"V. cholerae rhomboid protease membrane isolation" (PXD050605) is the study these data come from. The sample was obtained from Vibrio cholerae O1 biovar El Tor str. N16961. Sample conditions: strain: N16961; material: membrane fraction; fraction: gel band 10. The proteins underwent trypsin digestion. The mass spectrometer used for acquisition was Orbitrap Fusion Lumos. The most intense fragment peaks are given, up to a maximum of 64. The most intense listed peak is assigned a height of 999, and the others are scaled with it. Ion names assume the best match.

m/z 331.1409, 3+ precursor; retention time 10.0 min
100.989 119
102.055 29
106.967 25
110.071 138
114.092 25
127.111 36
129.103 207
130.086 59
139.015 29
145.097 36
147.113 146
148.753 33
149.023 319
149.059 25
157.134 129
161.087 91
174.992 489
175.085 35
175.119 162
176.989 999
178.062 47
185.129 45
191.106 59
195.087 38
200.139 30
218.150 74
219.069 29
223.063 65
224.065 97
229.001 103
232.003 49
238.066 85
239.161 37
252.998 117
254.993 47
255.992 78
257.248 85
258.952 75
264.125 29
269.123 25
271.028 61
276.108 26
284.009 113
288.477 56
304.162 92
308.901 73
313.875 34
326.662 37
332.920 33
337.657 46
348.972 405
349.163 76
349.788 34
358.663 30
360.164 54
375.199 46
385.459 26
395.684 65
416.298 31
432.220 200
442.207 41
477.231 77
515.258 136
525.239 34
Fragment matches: y1 +R (175.119), y2 +E (304.162), y3 +A (375.199), y4 +G (432.220), y6²⁺ +HM(+15.99) (358.663), y5-CH4SO (515.258), y6-CH4SO²⁺ (326.662), b4-CH4SO (349.163), immonium E (102.055), immonium H (110.071)
What it could be:
1. M(+15.99)AGHM(+15.99)GAER 0.90
Mods: oxidation on M1 and oxidation on M5; Chemical formula: C37H62N14O14S2; Monoisotopic mass: 990.4011 Da; Explained intensity: 15%; Backbone bonds with an ion: 5 of 8; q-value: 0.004; From protein: Large ribosomal subunit protein uL3 (rplC, Q9KNY4); Organism: Vibrio cholerae; Measured neutral mass: 990.401 Da; Residues whose order the peaks leave open: M1-G3, H4-M5